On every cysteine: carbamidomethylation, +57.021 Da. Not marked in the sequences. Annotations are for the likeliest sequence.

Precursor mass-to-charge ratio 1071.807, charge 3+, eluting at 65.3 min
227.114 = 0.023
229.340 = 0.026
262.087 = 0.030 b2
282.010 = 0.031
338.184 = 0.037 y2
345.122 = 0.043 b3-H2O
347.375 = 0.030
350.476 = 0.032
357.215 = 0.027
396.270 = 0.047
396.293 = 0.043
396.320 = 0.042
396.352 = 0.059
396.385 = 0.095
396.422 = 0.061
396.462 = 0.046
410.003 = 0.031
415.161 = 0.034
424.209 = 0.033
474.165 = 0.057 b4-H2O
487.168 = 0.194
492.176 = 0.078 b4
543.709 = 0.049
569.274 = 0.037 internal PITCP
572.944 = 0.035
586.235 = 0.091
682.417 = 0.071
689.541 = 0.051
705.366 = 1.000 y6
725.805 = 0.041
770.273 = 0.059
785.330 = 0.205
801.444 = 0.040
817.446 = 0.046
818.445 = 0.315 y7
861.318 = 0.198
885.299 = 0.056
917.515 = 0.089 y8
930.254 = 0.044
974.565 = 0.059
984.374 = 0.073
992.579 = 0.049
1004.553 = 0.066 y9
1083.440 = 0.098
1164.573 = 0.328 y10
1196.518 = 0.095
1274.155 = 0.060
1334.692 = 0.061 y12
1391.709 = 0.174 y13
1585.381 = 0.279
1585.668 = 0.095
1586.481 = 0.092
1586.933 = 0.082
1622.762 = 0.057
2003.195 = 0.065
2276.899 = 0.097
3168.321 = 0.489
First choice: TCTEPITCPPNYCNNGGICSVLPGNVYR
Match probability: 90%
Monoisotopic mass: 3212.4148 Da | Bonds covered: 10 of 27 | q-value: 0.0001 | Measured neutral mass: 3212.399 Da

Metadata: The sample originates from Schistosoma mansoni. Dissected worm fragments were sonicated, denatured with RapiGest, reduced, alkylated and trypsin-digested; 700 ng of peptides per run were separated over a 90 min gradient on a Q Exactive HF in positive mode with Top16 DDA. Sample conditions: material: esophageal fragment of adult worm; time: adult, 45 days after mouse infection. Digestion of the proteins employed trypsin. For these measurements the instrument was Q Exactive HF.